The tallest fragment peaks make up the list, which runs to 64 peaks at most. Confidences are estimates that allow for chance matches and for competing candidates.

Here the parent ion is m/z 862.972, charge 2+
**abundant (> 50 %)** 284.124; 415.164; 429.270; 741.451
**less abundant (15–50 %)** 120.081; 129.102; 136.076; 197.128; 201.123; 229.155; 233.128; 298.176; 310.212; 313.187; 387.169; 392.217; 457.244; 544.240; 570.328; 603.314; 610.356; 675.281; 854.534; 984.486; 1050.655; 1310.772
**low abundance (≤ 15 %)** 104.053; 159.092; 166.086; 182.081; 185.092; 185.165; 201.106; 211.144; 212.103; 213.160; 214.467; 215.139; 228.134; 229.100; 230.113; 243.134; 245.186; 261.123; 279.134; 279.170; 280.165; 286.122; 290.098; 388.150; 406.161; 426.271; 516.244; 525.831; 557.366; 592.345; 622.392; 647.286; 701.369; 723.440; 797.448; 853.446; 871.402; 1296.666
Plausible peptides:
- MPGEPYPVIPSKPSLL, probability 99%
Mods: none; Intensity explained: 76%; Observed mass: 1723.929 Da; Order not shown by the fragments: P5-Y6, P7-V8, P10-S11, P13-S14
What each peak is:
741.45  y7+
415.16  b4+
284.12  int(PGE)
429.27  y4+
1050.66  y10+
313.19  int(PSK)
1310.77  y12+
984.49  b9+
610.36  int(PSKPSL)
136.08  imm(Y)
675.28  b6+
387.17  a4+
570.33  int(PYPVI)
854.53  y8+
197.13  int(PV)
310.21  int(PVI)
457.24  int(PYPV)
544.24  int(PGEPY)
298.18  int(IPS)
201.12  int(SL)
233.13  int(PY-CO)
185.09  int(PS)
280.17  int(IPS-H2O)
261.12  int(PY)
229.10  b2+
286.12  b3+
622.39  int(PVIPSK)
723.44  y7-H2O+
213.16  int(VI)
245.19  y2+
871.40  b8+
647.29  a6+
525.83  y10++
104.05  imm(M)
211.14  int(IP)
185.17  int(VI-CO)
201.11  a2+
1296.67  b12+
426.27  int(IPSK)
797.45  y15++
557.37  y5+

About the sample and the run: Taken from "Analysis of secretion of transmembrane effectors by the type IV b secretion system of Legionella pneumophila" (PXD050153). The sample derives from Legionella pneumophila. The study asks how transmembrane-domain effectors of Legionella pneumophila are secreted by the type IVb (Dot/Icm) secretion system. Bacterial crude membranes were separated on a sucrose density gradient into 12 fractions, and fractions were analysed by in-gel digestion and LC-MS/MS to profile effector localisation. Some inner membrane samples were urea-extracted before analysis. Proteolytic enzyme: trypsin. Measured on Q Exactive (HCD).